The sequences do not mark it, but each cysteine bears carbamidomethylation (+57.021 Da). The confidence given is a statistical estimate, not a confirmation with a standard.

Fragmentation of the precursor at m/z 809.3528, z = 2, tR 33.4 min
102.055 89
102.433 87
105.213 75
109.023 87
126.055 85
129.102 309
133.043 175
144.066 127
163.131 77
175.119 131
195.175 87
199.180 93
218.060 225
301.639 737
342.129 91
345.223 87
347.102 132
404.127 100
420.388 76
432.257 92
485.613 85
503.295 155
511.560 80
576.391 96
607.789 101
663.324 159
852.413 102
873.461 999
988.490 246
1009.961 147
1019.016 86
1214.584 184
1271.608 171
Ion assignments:
102.055	E immonium
133.043	a1
175.119	y1
218.060	b2
342.129	internal-PED
345.223	y3
347.102	b3
404.127	b4
432.257	y4
503.295	y5
607.789	y11++
663.324	y6
873.461	y8
988.490	y9
1214.584	y11
1271.608	y12
Best hit: CGEGPEDPLCASGLR
Match probability: 99%
Could also be: none close
PTMs: only the fixed ones
Molecular formula: C64H104N20O25S2
Theoretical neutral mass: 1616.6923 Da
Share of listed intensity explained: 56%
Backbone bonds with an ion: 10 of 14
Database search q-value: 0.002
Observed mass: 1616.691 Da
Order not shown by the fragments: C1-G2, P5-E6, P8-L9, G13-L14

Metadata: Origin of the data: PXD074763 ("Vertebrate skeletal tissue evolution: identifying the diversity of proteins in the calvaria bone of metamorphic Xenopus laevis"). Species: Xenopus laevis. The sample: material: calvaria bone (frontoparietal); time: stage NF60 (metamorphic tadpole). Enzyme: trypsin. Run on Q Exactive HF-X, fragmented with HCD.